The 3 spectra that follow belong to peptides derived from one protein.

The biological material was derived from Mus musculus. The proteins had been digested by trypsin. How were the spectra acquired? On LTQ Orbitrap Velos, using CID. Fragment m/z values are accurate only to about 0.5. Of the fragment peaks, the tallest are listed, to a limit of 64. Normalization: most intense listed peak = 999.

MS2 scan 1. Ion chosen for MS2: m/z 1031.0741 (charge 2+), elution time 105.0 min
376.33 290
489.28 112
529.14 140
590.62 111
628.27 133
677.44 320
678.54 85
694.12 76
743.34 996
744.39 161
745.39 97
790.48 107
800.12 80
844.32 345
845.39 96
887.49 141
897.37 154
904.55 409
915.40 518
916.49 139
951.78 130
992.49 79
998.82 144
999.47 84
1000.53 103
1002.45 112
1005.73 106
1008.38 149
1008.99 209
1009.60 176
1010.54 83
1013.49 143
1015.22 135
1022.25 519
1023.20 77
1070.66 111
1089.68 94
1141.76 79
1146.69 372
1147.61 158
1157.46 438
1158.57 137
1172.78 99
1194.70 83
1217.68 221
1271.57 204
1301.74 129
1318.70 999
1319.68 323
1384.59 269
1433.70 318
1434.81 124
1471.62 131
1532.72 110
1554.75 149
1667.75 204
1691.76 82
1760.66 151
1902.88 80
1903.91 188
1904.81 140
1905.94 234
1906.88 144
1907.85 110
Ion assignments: 376.33 -> y1 +K[+229.1629], 489.28 -> y2 +L, 677.44 -> y4 +ST, 790.48 -> y5 +L, 904.55 -> y6 +N, 1146.69 -> y8 +LE, 1217.68 -> y9 +A, 1318.70 -> y10 +T, 1433.70 -> y11 +D, 1532.72 -> y12 +V, 529.14 -> b2 +[+229.1629]-AC[+125.0477], 628.27 -> b3 +V, 743.34 -> b4 +D, 844.32 -> b5 +T, 915.40 -> b6 +A, 1157.46 -> b8 +LE, 1271.57 -> b9 +N, 1384.59 -> b10 +L, 1471.62 -> b11 +S, 1301.74 -> y10-17, 897.37 -> b6-18, 1554.75 -> b12-18, 1667.75 -> b13-18, 1000.53 -> a7, 887.49 -> y6-17 or a6, 1022.25 -> p-18^2+, 678.54 -> y4 iso1, 744.39 -> b4 iso1, 845.39 -> b5 iso1, 916.49 -> b6 iso1, 1147.61 -> y8 iso1, 1158.57 -> b8 iso1, 1319.68 -> y10 iso1, 1434.81 -> y11 iso1
Best match: [+229.1629]-AC[+125.0477]VDTALENLSTLK[+229.1629] (prob. 0.99)

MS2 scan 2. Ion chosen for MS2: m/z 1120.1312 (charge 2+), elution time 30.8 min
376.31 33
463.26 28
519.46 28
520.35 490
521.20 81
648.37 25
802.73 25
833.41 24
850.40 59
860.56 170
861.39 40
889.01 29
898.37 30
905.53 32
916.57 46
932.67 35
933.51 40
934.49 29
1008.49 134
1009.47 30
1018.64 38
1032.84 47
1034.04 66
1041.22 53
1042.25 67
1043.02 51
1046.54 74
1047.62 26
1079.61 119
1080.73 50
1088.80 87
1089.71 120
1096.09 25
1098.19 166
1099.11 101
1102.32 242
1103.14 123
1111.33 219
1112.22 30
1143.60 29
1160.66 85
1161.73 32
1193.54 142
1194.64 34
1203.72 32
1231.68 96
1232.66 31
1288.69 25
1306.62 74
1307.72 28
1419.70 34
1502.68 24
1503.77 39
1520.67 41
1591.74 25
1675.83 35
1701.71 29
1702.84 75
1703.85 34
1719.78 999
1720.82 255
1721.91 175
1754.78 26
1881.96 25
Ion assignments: 376.31 -> y1 +K[+229.1629], 463.26 -> y2 +S, 520.35 -> y3 +G, 850.40 -> y6 +NTD, 1008.49 -> y8 +GT, 1079.61 -> y9 +A, 1193.54 -> y10 +N, 1306.62 -> y11 +L, 1419.70 -> y12 +I, 1520.67 -> y13 +T, 1591.74 -> y14 +A, 1754.78 -> y15 +Y, 648.37 -> b3 +[+229.1629]-RVY, 933.51 -> b6 +ATI, 1046.54 -> b7 +L, 1160.66 -> b8 +N, 1231.68 -> b9 +A, 1719.78 -> b14, 860.56 -> b14^2+, 833.41 -> y6-17, 1502.68 -> y13-18, 916.57 -> b6-17, 1143.60 -> b8-17, 1702.84 -> b14-17, 905.53 -> a6, 1018.64 -> a7, 1203.72 -> a9, 1111.33 -> p-18^2+, 521.20 -> y3 iso1, 1009.47 -> y8 iso1, 1047.62 -> b7 iso1, 1080.73 -> y9 iso1, 1161.73 -> b8 iso1, 1194.64 -> y10 iso1, 1232.66 -> b9 iso1, 1307.72 -> y11 iso1, 1703.85 -> b14-17 iso1, 1720.82 -> b14 iso1
Best match: [+229.1629]-RVYATILNAGTNTDGSK[+229.1629] (prob. 0.99)

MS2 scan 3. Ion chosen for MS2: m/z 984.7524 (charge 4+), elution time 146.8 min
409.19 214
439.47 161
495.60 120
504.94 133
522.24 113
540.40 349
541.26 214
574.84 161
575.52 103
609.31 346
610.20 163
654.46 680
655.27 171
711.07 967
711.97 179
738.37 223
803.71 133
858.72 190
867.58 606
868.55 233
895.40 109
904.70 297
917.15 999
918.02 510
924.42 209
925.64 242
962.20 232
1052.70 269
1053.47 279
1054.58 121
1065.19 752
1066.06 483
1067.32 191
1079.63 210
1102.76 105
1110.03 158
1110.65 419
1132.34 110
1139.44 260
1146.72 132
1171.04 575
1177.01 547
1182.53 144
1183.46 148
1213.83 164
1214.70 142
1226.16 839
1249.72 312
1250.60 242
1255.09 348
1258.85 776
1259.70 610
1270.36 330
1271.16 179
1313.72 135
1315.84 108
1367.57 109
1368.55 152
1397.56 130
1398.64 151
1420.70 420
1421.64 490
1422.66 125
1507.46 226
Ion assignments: 409.19 -> y3 +FSR, 522.24 -> y4 +L, 609.31 -> y5 +S, 738.37 -> y6 +E, 924.42 -> y7 +W, 1053.47 -> y8 +E, 1182.53 -> y9 +E, 1397.56 -> y11 +SQ, 904.70 -> y15^2+, 1052.70 -> y18^2+ +QPA, 1258.85 -> y22^2+, 895.40 -> b7, 504.94 -> b8^2+ +L, 1079.63 -> b9 +A, 540.40 -> b9^2+, 654.46 -> b10^2+ +C[+125.0477], 1420.70 -> b11 +L, 711.07 -> b11^2+, 867.58 -> b14^2+ +PSE, 917.15 -> b15^2+ +V, 1065.19 -> b18^2+ +QPA, 1213.83 -> b21^2+ +PSL, 1270.36 -> b22^2+ +L, 1313.72 -> b23^2+ +S, 610.20 -> y5 iso1, 1054.58 -> y8 iso1
Best match: [+229.1629]-GHALGETLAC[+125.0477]LPSEVQPAPSLLSQEEWESLFSR (prob. 0.99)

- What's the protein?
  Fatty acid synthase (Fasn, P19096).